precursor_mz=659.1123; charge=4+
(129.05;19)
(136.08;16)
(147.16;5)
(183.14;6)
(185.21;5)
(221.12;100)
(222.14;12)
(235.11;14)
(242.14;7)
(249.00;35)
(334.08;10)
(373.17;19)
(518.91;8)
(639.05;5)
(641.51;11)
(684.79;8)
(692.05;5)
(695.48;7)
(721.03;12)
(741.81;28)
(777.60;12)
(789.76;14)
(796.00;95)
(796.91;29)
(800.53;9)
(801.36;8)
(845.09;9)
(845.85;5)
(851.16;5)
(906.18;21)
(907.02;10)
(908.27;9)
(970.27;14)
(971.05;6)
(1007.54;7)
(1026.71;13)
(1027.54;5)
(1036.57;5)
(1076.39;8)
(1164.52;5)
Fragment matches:
- y1-H2O, 129.05
- imm. Y, 136.08
- y1, 147.16
- a2, 221.12
- b2, 249.00
- y3, 373.17
- y8(2+) or y12(3+), 518.91
- y17(3+), 684.79
- b6, 695.48
- y11(2+), 721.03
- y12(2+), 777.60
- y20(3+), 796.00
- y21(3+), 845.09
- y15(2+), 906.18
- y16(2+), 970.27
- y17(2+), 1026.71
- y8, 1036.57
- y18(2+), 1076.39
- y9, 1164.52
Candidate: TFYAVLKGTVLYLQKDEYKPEK
Chance of being right: 0.99
Modified residues: none
Bonds covered: 12 of 21
Protein match: PH and SEC7 domain-containing protein 3 (Psd3, Q2PFD7)
Position in protein: 803-824
Taxon: Mus musculus
Order taken from the database: Y3-A4, G8-V10, Y12-L13, K15-K19, P20-E21

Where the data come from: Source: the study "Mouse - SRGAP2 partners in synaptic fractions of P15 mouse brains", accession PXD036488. The sample was sourced from Mus musculus. Sample details: strain: Swiss; material: brain synaptic membrane fraction; time: postnatal day 15; extract: co-immunoprecipitation, on-bead tryptic digest. The proteins were cleaved with trypsin. Spectra from Orbitrap Fusion, fragmentation method HCD. MS2 resolution: low (0.5 m/z tolerance).